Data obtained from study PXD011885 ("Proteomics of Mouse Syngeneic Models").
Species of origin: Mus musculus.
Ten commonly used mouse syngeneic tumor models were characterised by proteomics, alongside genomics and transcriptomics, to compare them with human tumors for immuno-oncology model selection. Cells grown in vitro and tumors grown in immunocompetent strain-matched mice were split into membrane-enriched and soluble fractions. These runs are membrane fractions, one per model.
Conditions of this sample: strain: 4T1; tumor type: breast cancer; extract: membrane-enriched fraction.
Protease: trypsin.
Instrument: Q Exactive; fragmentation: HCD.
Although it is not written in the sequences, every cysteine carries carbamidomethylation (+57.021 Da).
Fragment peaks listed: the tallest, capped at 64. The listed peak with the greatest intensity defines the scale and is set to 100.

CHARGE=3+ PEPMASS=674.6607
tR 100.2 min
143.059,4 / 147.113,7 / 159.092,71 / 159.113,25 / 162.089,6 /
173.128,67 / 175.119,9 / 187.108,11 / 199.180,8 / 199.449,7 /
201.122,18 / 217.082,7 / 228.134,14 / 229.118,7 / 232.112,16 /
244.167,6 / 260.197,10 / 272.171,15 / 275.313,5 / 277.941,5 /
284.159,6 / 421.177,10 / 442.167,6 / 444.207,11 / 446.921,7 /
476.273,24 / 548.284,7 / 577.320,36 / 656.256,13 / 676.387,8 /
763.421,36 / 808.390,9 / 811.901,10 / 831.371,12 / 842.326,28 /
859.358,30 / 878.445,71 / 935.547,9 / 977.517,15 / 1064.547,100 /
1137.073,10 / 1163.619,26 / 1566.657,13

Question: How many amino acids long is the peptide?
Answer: The peptide is 18 residues long.

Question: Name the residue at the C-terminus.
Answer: It is lysine (K).

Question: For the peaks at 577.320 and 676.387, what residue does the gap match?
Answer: The two peaks differ by 99.067; this matches valine (V), residue mass 99.068.

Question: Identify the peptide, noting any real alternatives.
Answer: VQDTDNWVSVDSVTSEIK, probability 99%

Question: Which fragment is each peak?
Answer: y1 147.113 | y2 260.197 | y4 476.273 | y5 577.320 | y6 676.387 | y7 763.421 | y8 878.445 | y9 977.517 | y10 1064.547 | y11 1163.619 | b2 228.134 | b4 444.207 | b7 859.358 | b6-NH3 656.256 | b7-NH3 842.326 | VS-CO internal 159.113 | VT-CO internal 173.128 | VS internal 187.108 | VT internal 201.122 | DT internal 217.082 | immonium W 159.092